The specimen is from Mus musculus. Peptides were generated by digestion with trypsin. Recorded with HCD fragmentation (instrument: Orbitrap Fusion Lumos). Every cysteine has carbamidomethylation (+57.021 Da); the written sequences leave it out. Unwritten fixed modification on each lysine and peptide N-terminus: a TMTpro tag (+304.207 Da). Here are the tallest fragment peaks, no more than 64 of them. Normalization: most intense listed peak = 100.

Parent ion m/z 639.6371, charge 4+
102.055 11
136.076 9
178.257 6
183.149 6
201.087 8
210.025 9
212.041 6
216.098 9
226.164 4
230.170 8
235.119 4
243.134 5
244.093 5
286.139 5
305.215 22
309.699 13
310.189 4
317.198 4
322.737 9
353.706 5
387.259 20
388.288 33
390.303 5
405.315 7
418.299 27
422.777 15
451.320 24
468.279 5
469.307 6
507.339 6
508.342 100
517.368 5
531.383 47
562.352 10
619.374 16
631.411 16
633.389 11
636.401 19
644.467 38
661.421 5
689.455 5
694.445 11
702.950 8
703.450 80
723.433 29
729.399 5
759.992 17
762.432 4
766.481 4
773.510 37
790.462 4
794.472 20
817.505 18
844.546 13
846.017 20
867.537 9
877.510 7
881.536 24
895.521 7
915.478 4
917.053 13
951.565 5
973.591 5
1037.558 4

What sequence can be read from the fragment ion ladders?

The neutral mass is 2554.519 Da for the 4+ precursor at m/z 639.6371.

We read the y series from the C-terminus, starting from water plus a proton (19.018):
y1 451.320: +432.302 = K(+304.21)
y2 508.342: +57.022 = G
y3 636.401: +128.059 = Q
y4 723.433: +87.032 = S
y5 794.472: +71.039 = A
y 1037.558: +243.086 = a gap that fits D + Q, or E + N, or G + W (order open)
Interval from the last y ion to the full peptide (MH+): 1517.97 = an unread stretch

b ions: N-terminus first, starting mass one proton (1.007):
b1 418.299: +417.292 = L/I with the terminal +304.21
b2 531.383: +113.084 = L/I
b3 644.467: +113.084 = L/I
b4 773.510: +129.043 = E
b5 844.546: +71.036 = A
b6 973.591: +129.045 = E

Between the cleavages of b 973.591 and y 1037.558, by the precursor mass: 545.38 = a gap that fits K(+304.21) + L/I (order open)

So far the sequence reads LLLEAE[gap 545.38][gap 243.086]ASQGK, with masses in place of the unread parts. L stands for leucine or isoleucine, which have the same mass.

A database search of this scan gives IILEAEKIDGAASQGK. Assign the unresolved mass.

The gap of 545.38 is K(tmtpro)I, calculated 545.386.
The gap of 243.086 is DGA, calculated 243.086.
Total: 2554.515 Da calculated, 2554.519 Da from the precursor.

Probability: 99%
Annotation: y2 at 508.342 | b7++ at 703.450 | b2 at 531.383 | b3 at 644.467 | b4 at 773.510 | y4 at 723.433 | b1 at 418.299 | b11++ at 881.536 | y1 at 451.320 | whole tag at 305.215 | b10++ at 846.017 | y5 at 794.472 | y3 at 636.401 | b9++ at 817.505 | b8++ at 759.992 | y3-NH3 at 619.374 | b12++ at 917.053 | b5 at 844.546 | b7-H2O++ at 694.445 | immonium E at 102.055 | int. AEK at 633.389 | int. EK at 562.352 | int. SQ at 216.098 | int. EA at 201.087 | b6 at 973.591 | int. LE at 243.134 | int. KID at 661.421 | int. DGA at 244.093 | int. IDG at 286.139 | a1 at 390.303 | b13-H2O++ at 951.565 | y4-NH3++ at 353.706 | int. EAEK at 762.432 | y3-NH3++ at 310.189 | y1++ at 226.164 | y8 at 1037.558 | int. EKID at 790.462